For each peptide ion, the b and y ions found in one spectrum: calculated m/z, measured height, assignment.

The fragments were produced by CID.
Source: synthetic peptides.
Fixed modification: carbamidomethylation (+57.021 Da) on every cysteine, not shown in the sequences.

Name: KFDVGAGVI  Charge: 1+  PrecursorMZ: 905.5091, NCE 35
```
• (391.198 40) b3+
• (490.266 130) b4+
• (515.319 50) y6+
• (547.287 60) b5+
• (618.325 200) b6+
• (630.346 10) y7+
• (675.346 120) b7+
• (774.414 999) b8+
• (777.414 20) y8+
```

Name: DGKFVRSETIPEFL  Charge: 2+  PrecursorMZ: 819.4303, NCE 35
```
• (279.170 40) y2+
• (505.266 579) y4+
• (547.287 10) b5+
• (567.301 10) b10++
• (615.828 20) b11++
• (618.350 40) y5+
• (680.349 120) b12++
• (703.389 20) b6+
• (733.406 10) y12++
• (753.883 240) b13++
• (761.917 110) y13++
• (919.463 30) b8+
• (1020.511 30) b9+
• (1091.573 30) y9+
• (1133.595 999) b10+
• (1190.642 20) y10+
• (1337.710 20) y11+
• (1359.690 10) b12+
```

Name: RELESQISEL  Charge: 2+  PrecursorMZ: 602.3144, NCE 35
```
• (261.145 40) y2+
• (286.151 10) b2+
• (348.177 200) y3+
• (372.188 20) b6++
• (399.235 30) b3+
• (428.730 130) b7++
• (461.261 80) y4+
• (472.246 60) b8++
• (528.278 999) b4+
• (536.767 450) b9++
• (589.319 20) y5+
• (615.310 20) b5+
• (676.351 70) y6+
• (743.368 140) b6+
• (805.394 20) y7+
• (856.452 509) b7+
• (943.484 210) b8+
• (1072.527 100) b9+
```

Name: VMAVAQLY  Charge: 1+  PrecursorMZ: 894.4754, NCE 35
```
• (295.165 10) y2+
• (302.153 30) b3+
• (401.222 30) b4+
• (423.224 40) y3+
• (472.259 60) b5+
• (494.261 60) y4+
• (593.329 40) y5+
• (600.317 300) b6+
• (664.366 40) y6+
• (713.401 999) b7+
```

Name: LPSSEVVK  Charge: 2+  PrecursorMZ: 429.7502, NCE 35
```
• (147.113 10) y1+
• (211.144 90) b2+
• (345.250 10) y3+
• (373.208 999) y7++
• (561.324 30) y5+
• (648.356 320) y6+
• (712.388 20) b7+
• (745.409 220) y7+
```

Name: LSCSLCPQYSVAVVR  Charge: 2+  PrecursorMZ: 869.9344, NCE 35
```
• (274.187 30) y2+
• (361.154 30) b3+
• (373.256 40) y3+
• (444.293 90) y4+
• (448.186 20) b4+
• (509.788 50) y9++
• (543.361 90) y5+
• (561.270 70) b5+
• (589.803 50) y10++
• (630.393 130) y6+
• (689.861 10) y12++
• (721.301 140) b6+
• (769.876 180) y13++
• (793.457 60) y7+
• (813.392 50) y14++
• (921.515 30) y8+
• (946.412 30) b8+
• (1018.568 999) y9+
• (1109.475 60) b9+
• (1178.599 599) y10+
• (1196.507 10) b10+
• (1291.683 90) y11+
• (1295.576 30) b11+
• (1366.613 30) b12+
• (1378.715 60) y12+
• (1465.681 50) b13+
• (1564.750 50) b14+
```

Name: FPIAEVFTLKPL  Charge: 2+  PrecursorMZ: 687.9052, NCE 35
```
• (229.155 460) y2+
• (245.128 40) b2+
• (357.250 150) y3+
• (358.213 50) b3+
• (429.250 50) b4+
• (470.334 40) y4+
• (473.784 10) y8++
• (558.292 60) b5+
• (571.381 100) y5+
• (573.832 50) b10++
• (614.371 60) y11++
• (622.358 170) b11++
• (657.361 200) b6+
• (718.450 140) y6+
• (804.429 120) b7+
• (817.518 190) y7+
• (905.477 80) b8+
• (946.561 110) y8+
• (1017.598 160) y9+
• (1018.561 559) b9+
• (1130.682 70) y10+
• (1146.656 999) b10+
```

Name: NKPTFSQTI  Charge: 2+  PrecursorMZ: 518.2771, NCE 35
```
• (233.150 160) y2+
• (243.145 320) b2+
• (361.208 30) y3+
• (402.206 20) b7++
• (441.246 50) b4+
• (448.240 100) y4+
• (452.730 470) b8++
• (461.256 30) y8++
• (588.314 210) b5+
• (595.309 50) y5+
• (675.346 60) b6+
• (793.409 999) y7+
• (803.405 260) b7+
• (904.452 130) b8+
```

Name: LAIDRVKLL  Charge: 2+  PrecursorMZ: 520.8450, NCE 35
```
• (185.128 60) b2+
• (245.186 160) y2+
• (298.213 20) b3+
• (314.729 10) y5++
• (372.242 10) y6++
• (373.281 50) y3+
• (398.756 100) b7++
• (413.239 40) b4+
• (428.784 310) y7++
• (455.298 999) b8++
• (464.303 310) y8++
• (472.349 20) y4+
• (569.341 50) b5+
• (628.450 100) y5+
• (668.409 100) b6+
• (743.477 140) y6+
• (796.504 450) b7+
• (856.561 210) y7+
• (909.588 30) b8+
• (927.599 40) y8+
```

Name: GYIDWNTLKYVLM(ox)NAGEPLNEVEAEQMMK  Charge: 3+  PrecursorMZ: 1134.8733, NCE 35
```
• (333.651 10) y5++
• (334.176 10) b3+
• (369.170 20) y6++
• (409.194 60) y3+
• (433.691 20) y7++
• (449.203 10) b4+
• (483.225 30) y8++
• (537.252 70) y4+
• (546.280 10) b9++
• (604.768 70) y10++
• (627.811 30) b10++
• (635.282 30) b5+
• (661.310 20) y11++
• (666.295 110) y5+
• (677.346 60) b11++
• (709.836 300) y12++
• (733.888 60) b12++
• (737.332 120) y6+
• (749.325 60) b6+
• (774.358 60) y13++
• (802.868 50) y14++
• (807.405 40) b13++
• (838.387 90) y15++
• (850.373 60) b7+
• (864.427 80) b14++
• (866.375 180) y7+
• (895.408 150) y16++
• (899.945 280) b15++
• (928.456 190) b16++
• (963.457 100) b8+
• (965.443 220) y8+
• (968.926 140) y17++
• (992.977 270) b17++
• (1025.468 250) y18++
• (1041.504 120) b18++
• (1075.002 70) y19++
• (1091.552 400) b9+
• (1094.486 300) y9+
• (1098.046 240) b19++
• (1155.067 30) b20++
• (1156.534 50) y20++
• (1208.529 230) y10+
• (1219.589 120) b21++
• (1220.581 90) y21++
• (1254.615 110) b10+
• (1269.123 70) b22++
• (1277.124 80) y22++
• (1321.613 80) y11+
• (1327.647 130) y23++
• (1333.644 100) b23++
• (1353.684 270) b11+
• (1369.162 70) b24++
• (1384.669 140) y24++
• (1418.665 999) y12+
• (1433.684 160) b25++
• (1466.768 160) b12+
• (1477.708 50) y25++
• (1497.713 80) b26++
• (1535.222 50) y26++
• (1547.708 100) y13+
• (1563.233 90) b27++
• (1591.764 10) y27++
• (1604.729 230) y14+
• (1613.803 100) b13+
• (1628.754 90) b28++
• (1675.767 30) y15+
• (1727.846 40) b14+
• (1789.810 20) y16+
• (1798.883 50) b15+
• (1936.845 10) y17+
• (1984.947 130) b17+
```

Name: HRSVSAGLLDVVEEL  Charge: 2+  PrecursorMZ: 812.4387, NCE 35
```
• (294.167 20) b2+
• (390.187 20) y3+
• (404.725 20) b8++
• (461.267 20) b9++
• (480.268 40) b4+
• (489.255 30) y4+
• (518.780 250) b10++
• (567.300 20) b5+
• (568.315 240) b11++
• (588.324 30) y5+
• (617.849 200) b12++
• (638.337 60) b6+
• (682.370 559) b13++
• (695.358 40) b7+
• (703.351 10) y6+
• (746.891 999) b14++
• (921.526 170) b9+
• (1036.553 220) b10+
• (1135.622 230) b11+
• (1144.610 20) y11+
• (1234.690 200) b12+
• (1330.710 10) y13+
• (1363.733 40) b13+
• (1486.811 10) y14+
```

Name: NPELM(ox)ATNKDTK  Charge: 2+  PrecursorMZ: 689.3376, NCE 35
```
• (212.103 64) b2+
• (248.160 612) y2+
• (341.146 193) b3+
• (363.187 129) y3+
• (389.209 32) y7++
• (454.230 161) b4+
• (462.726 64) y8++
• (491.282 64) y4+
• (508.247 32) b9++
• (519.268 97) y9++
• (583.790 322) y10++
• (601.265 193) b5+
• (605.325 193) y5+
• (616.285 226) b11++
• (632.316 709) y11++
• (672.302 612) b6+
• (706.373 193) y6+
• (773.350 64) b7+
• (777.410 354) y7+
• (887.393 64) b8+
• (924.445 322) y8+
• (1015.488 97) b9+
• (1037.530 322) y9+
• (1130.515 999) b10+
• (1166.572 64) y10+
• (1231.562 226) b11+
```

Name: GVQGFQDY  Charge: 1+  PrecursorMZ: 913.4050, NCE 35
```
• (285.156 30) b3+
• (342.177 60) b4+
• (425.167 180) y3+
• (489.246 509) b5+
• (572.235 220) y4+
• (617.304 450) b6+
• (629.257 210) y5+
• (732.331 789) b7+
• (757.315 999) y6+
```